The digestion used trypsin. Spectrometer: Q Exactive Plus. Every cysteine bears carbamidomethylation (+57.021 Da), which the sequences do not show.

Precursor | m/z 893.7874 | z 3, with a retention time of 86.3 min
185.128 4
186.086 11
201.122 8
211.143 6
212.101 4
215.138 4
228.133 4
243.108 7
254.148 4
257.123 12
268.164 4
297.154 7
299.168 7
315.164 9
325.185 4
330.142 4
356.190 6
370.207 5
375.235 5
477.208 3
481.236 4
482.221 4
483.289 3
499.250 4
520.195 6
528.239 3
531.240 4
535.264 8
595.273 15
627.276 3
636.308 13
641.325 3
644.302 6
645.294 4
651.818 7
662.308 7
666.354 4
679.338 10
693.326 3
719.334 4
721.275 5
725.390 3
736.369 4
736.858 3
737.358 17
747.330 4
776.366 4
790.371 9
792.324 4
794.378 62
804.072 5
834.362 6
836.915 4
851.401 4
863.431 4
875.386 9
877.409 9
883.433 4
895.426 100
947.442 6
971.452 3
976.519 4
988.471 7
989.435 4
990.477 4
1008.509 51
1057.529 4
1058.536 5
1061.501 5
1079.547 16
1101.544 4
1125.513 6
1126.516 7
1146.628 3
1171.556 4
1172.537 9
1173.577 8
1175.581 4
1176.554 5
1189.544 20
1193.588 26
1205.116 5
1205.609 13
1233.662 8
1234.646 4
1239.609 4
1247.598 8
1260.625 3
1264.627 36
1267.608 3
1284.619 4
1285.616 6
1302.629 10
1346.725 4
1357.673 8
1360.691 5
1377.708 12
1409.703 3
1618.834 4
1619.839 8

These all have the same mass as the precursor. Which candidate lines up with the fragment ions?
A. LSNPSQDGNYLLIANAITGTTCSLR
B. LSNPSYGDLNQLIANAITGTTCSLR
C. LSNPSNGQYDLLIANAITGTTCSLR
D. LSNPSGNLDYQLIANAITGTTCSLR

Answer: B

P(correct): 0.99
Peak annotations: internal IA (185.13), internal AN (186.09), b2 (201.12), internal NP (212.10), internal IT (215.14), internal LN (228.13), internal NQ (243.11), internal ANA (257.12), b3-H2O (297.15), internal IAN (299.17), b3 (315.16), internal LNQ (356.19), internal IANA (370.21), y3 (375.24), b5-H2O (481.24), b5-NH3 (482.22), b5 (499.25), y4 (535.26), y5 (636.31), b6-H2O (644.30), b6 (662.31), b7 (719.33), y6 (737.36), y7-H2O (776.37), y7 (794.38), b8 (834.36), y8-H2O (877.41), y8 (895.43), b9 (947.44), y9 (1008.51), y10 (1079.55), y11-H2O (1175.58), y11-NH3 (1176.55), b11 (1189.54), y11 (1193.59), y12-NH3 (1247.60), y12 (1264.63), b12-H2O (1284.62), b12 (1302.63), y13-NH3 (1360.69), y13 (1377.71)